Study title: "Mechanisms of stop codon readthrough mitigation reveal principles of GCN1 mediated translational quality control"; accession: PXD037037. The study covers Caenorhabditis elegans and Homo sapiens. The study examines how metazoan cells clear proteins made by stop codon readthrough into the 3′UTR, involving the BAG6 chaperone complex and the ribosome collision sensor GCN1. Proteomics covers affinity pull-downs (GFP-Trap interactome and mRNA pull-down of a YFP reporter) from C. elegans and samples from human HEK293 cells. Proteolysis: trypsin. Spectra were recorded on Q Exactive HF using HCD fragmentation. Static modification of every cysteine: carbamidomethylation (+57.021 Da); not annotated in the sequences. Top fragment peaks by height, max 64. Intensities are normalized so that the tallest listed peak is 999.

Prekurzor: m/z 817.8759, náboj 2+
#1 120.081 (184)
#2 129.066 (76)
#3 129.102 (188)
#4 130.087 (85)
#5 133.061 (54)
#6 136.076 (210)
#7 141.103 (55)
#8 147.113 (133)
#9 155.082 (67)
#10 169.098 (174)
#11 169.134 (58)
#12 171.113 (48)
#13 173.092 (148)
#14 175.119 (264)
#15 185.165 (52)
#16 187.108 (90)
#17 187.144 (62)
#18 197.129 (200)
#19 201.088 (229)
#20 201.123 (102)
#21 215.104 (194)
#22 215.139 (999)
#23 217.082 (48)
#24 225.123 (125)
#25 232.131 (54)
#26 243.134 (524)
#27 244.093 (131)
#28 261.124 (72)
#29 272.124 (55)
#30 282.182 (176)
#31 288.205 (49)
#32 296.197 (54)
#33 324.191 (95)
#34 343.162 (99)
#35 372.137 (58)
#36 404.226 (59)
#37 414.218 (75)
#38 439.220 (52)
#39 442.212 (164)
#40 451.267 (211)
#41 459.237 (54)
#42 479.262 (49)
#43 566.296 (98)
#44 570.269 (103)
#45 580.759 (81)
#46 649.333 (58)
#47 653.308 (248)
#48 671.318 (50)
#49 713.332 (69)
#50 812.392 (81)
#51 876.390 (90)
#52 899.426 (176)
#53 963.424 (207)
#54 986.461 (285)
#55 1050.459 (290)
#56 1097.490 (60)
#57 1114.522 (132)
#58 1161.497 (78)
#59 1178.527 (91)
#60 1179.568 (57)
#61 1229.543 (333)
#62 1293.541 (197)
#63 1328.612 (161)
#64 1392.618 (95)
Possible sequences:
* EIVDQSSYM[+15.9949]DYLR (0.99)
Mods: oxidation on M9 | Chemical formula: C70H107N17O26S | Calculated monoisotopic mass: 1633.7294 Da | Source protein: Folate-like transporter 2 (folt-2, O45166) | Protein positions: 204-216 | Residues whose order the peaks leave open: E1-I2
What each peak is:
#1 120.081 (184) n/a
#2 129.066 (76) n/a
#3 129.102 (188) n/a
#4 130.087 (85) n/a
#5 133.061 (54) n/a
#6 136.076 (210) immonium Y
#7 141.103 (55) n/a
#8 147.113 (133) n/a
#9 155.082 (67) n/a
#10 169.098 (174) n/a
#11 169.134 (58) n/a
#12 171.113 (48) n/a
#13 173.092 (148) n/a
#14 175.119 (264) y1
#15 185.165 (52) n/a
#16 187.108 (90) internal VD-CO
#17 187.144 (62) n/a
#18 197.129 (200) n/a
#19 201.088 (229) n/a
#20 201.123 (102) n/a
#21 215.104 (194) internal VD
#22 215.139 (999) a2
#23 217.082 (48) n/a
#24 225.123 (125) b2-H2O
#25 232.131 (54) n/a
#26 243.134 (524) b2
#27 244.093 (131) internal DQ
#28 261.124 (72) n/a
#29 272.124 (55) n/a
#30 282.182 (176) n/a
#31 288.205 (49) y2
#32 296.197 (54) n/a
#33 324.191 (95) b3-H2O
#34 343.162 (99) internal VDQ
#35 372.137 (58) n/a
#36 404.226 (59) n/a
#37 414.218 (75) n/a
#38 439.220 (52) b4-H2O
#39 442.212 (164) n/a
#40 451.267 (211) y3
#41 459.237 (54) n/a
#42 479.262 (49) n/a
#43 566.296 (98) y4
#44 570.269 (103) n/a
#45 580.759 (81) y9-H2O^2+
#46 649.333 (58) y5-CH4SO
#47 653.308 (248) n/a
#48 671.318 (50) n/a
#49 713.332 (69) y5
#50 812.392 (81) y6-CH4SO
#51 876.390 (90) y6
#52 899.426 (176) y7-CH4SO
#53 963.424 (207) y7
#54 986.461 (285) y8-CH4SO
#55 1050.459 (290) y8
#56 1097.490 (60) n/a
#57 1114.522 (132) y9-CH4SO
#58 1161.497 (78) y9-NH3
#59 1178.527 (91) y9
#60 1179.568 (57) n/a
#61 1229.543 (333) y10-CH4SO
#62 1293.541 (197) y10
#63 1328.612 (161) y11-CH4SO
#64 1392.618 (95) y11